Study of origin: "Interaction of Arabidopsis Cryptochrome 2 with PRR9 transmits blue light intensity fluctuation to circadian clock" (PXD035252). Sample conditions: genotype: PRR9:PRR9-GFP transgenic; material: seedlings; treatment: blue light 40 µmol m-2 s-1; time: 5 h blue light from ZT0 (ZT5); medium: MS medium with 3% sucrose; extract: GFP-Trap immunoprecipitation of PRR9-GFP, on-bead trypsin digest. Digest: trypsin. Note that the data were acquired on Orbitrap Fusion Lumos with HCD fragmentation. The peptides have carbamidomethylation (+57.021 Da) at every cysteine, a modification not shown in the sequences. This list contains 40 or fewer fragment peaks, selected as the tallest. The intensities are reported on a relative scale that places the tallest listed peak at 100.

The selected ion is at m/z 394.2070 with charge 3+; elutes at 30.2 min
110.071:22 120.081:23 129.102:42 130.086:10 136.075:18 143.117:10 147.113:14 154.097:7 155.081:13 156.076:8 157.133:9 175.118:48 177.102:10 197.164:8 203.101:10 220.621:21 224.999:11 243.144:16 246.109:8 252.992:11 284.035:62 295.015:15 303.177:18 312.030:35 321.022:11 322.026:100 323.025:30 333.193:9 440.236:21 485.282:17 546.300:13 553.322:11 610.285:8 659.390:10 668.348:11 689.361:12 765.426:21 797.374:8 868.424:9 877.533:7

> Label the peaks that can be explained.
- y1 +R, 175.118
- y2 +Q, 303.177
- y3 +H, 440.236
- y3^2, 220.621
- y4 +L, 553.322
- y5 +D, 668.348
- y7 +AE, 868.424
- b6-H2O, 610.285
- immonium H, 110.071

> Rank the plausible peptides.
QALAEDLHQR (very high, 99%)